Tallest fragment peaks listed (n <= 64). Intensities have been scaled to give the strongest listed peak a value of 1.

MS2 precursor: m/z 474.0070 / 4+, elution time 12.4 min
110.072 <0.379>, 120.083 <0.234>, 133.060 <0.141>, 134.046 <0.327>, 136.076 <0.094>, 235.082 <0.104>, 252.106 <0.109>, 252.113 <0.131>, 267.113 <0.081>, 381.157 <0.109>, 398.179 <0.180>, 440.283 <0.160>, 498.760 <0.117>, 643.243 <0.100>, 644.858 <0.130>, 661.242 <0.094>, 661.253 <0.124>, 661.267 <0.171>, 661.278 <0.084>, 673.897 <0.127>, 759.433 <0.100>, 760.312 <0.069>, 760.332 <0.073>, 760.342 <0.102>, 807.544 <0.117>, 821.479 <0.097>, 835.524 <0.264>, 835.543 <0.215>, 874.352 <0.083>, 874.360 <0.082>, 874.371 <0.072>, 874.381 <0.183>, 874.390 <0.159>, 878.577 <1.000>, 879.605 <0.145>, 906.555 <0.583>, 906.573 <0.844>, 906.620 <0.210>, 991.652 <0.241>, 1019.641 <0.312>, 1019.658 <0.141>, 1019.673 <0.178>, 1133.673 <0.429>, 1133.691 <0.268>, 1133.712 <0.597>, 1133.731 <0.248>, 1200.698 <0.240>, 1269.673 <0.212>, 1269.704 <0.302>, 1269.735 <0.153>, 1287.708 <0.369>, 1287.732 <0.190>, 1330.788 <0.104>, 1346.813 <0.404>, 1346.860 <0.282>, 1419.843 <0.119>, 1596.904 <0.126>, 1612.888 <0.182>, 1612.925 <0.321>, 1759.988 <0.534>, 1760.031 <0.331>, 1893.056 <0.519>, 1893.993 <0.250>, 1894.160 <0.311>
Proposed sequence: VPRRVINAINVNHEFD
How sure: almost certain
Mods: none; Elemental formula: C83H133N27O24; Calculated monoisotopic mass: 1892.0017 Da; Precursor mass error: -1.5 ppm; Bonds covered: 8 of 15; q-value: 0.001; Protein: Beta-1,4-mannosyl-glycoprotein 4-beta-N-acetylglucosaminyltransferase (MGAT3, Q09327); Protein positions: 204-219; Measured neutral mass: 1891.999 Da; Residues the ladder does not order: V1-N7, H13-E14
Peak identities: y1 at 134.05; y5 at 661.25; y6 at 760.33; y7 at 874.37; b7 at 835.52; b8 at 906.56; b9 at 1019.64; b10 at 1133.69; b12 at 1346.81; b12++ at 673.90; b14 at 1612.89; b15 at 1759.99; y5-H2O at 643.24; a8 at 878.58; a9 at 991.65; int NHE at 381.16; imm H at 110.07; imm F at 120.08

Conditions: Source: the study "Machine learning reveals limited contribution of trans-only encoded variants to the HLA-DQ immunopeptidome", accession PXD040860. Derived from Homo sapiens. Enzyme: none (no digestion step). Spectra from TripleTOF 5600.